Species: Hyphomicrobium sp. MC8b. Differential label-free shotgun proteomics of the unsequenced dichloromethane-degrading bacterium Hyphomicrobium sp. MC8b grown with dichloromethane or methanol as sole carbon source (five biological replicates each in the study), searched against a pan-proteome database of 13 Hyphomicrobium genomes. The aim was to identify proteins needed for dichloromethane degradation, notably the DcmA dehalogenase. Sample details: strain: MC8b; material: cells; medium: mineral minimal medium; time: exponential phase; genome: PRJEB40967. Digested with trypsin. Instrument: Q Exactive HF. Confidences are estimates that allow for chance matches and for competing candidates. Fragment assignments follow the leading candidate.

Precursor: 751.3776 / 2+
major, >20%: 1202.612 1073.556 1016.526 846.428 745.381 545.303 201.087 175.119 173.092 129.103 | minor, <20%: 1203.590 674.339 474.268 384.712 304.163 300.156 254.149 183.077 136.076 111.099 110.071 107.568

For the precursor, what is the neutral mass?
1500.741 Da = 2 × (m/z − 1.00728).

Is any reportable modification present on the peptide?
None.

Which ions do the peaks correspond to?
173.092 a2
175.119 y1
183.077 b2-H2O
201.087 b2
300.156 b3
304.163 y2
474.268 y4
545.303 y5
674.339 y6
745.381 y7
846.428 y8
1016.526 y10
1073.556 y11
1202.612 y12

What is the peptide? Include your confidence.
EAVEGGLTAEAAVER (very high, 99%)

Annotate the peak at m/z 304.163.
The ion y2 gives the peak at m/z 304.163; it corresponds to the last 2 residues (ER), charge 1+.

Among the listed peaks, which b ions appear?
b2 and b3.

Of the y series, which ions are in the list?
y1, y2, y4, y5, y6, y7, y8, y10, y11 and y12.